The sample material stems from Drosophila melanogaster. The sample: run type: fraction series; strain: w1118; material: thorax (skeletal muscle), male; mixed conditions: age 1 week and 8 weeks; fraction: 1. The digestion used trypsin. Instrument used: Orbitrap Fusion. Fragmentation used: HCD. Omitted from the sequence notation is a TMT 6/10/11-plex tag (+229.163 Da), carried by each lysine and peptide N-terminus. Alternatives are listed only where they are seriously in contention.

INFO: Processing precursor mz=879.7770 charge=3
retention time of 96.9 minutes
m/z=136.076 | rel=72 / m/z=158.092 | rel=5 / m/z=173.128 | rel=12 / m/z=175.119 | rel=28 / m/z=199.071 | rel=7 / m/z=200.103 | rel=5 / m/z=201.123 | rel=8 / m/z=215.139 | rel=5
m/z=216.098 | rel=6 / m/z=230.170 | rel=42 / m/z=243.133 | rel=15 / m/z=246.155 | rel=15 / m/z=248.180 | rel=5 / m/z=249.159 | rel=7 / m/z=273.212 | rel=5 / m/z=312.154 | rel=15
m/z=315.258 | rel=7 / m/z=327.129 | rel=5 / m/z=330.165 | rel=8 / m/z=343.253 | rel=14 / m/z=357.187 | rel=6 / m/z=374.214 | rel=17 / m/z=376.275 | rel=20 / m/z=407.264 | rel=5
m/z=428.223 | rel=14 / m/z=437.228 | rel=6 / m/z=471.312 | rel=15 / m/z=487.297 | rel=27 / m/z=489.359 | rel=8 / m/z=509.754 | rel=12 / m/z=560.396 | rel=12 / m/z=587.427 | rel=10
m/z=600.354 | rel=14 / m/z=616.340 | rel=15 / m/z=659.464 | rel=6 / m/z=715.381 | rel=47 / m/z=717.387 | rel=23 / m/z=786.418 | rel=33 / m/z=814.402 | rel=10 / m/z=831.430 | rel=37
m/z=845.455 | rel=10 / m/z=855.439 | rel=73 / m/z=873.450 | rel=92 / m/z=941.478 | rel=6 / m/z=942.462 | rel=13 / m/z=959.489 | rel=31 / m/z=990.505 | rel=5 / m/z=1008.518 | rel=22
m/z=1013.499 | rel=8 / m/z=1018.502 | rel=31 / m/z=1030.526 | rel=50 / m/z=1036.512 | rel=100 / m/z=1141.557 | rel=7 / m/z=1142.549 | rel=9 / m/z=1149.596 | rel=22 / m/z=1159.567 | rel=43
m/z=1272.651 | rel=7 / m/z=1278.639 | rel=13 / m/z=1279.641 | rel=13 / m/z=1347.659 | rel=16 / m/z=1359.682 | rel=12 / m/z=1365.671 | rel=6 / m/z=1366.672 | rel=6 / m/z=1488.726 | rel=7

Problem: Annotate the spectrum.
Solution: Y immonium 136.076, y1-NH3 158.092, internal-SL-CO 173.128, y1 175.119, internal-AQ 200.103, internal-SL 201.123, internal-IE-CO 215.139, internal-NT 216.098, whole tag 230.170, internal-IE 243.133, y2 246.155, internal-IES-H2O 312.154, a1 315.258, internal-IES 330.165, b1 343.253, y3-NH3 357.187, y3 374.214, b2 471.312, y4 487.297, b3 600.354, y5 616.340, b4 715.381, y6 717.387, b5 786.418, y7-NH3 814.402, y7 831.430, a6 845.455, b6-H2O 855.439, b6 873.450, y8-H2O 941.478, y8-NH3 942.462, y8 959.489, a7 1008.518, y9-NH3 1013.499, b7-H2O 1018.502, y9 1030.526, b7 1036.512, y10-H2O 1141.557, y10-NH3 1142.549, b8 1149.596, y10 1159.567, y11 1272.651, b9 1278.639, b9 iso1 1279.641, b10-H2O 1347.659, y12 1359.682, b10 1365.671, b10 iso1 1366.672, y13 1488.726

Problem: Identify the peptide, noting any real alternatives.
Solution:
1. LQEDASYIESLEAQNTELQAR [very high, 99%]

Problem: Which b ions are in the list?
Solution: b1, b2, b3, b4, b5, b6, b7, b8, b9 and b10.

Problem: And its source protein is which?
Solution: Protein lava lamp (lva, Q8MSS1), residues 1402 to 1422.